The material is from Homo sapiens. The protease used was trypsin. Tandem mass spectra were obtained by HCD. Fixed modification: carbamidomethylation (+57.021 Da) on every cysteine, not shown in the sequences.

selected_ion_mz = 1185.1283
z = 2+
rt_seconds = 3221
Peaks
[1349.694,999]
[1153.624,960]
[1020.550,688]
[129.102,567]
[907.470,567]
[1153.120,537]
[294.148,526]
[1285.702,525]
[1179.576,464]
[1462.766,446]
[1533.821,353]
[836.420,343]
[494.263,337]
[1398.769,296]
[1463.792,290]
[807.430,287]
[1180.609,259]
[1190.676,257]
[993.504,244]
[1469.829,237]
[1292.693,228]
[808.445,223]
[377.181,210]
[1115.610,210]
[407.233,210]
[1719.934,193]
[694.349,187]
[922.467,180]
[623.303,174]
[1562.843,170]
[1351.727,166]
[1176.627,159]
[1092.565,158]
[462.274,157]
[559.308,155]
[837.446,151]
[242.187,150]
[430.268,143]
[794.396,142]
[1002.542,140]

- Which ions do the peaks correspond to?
  129.102 is y1-18, 242.187 is b2, 294.148 is y2, 407.233 is y3, 430.268 is y4-64, 462.274 is b4, 494.263 is y4, 559.308 is y5-64, 623.303 is y5, 694.349 is y6, 807.430 is y7, 836.420 is b7, 907.470 is b8, 922.467 is y8, 993.504 is y9, 1002.542 is b9-18, 1020.550 is b9, 1092.565 is y10, 1153.120 is p-64^2, 1153.624 is p-64^2 isotope, 1176.627 is p-17^2, 1179.576 is y11, 1190.676 is b11, 1285.702 is y13-64, 1292.693 is y12, 1349.694 is y13, 1462.766 is y14, 1469.829 is y15-64, 1533.821 is y15, 1562.843 is b15

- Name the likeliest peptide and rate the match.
  LKGYTSWAIGLSVADLAESIM[Oxidation]K (99%)

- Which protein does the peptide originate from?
  L-lactate dehydrogenase A chain (LDHA, P00338), residues 244 to 265.

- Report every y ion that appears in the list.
  y2, y3, y4, y5, y6, y7, y8, y9, y10, y11, y12, y13, y14 and y15.

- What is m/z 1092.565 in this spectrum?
  m/z 1092.565, ion y10, the last 10 residues (VADLAESIMK), charge 1+.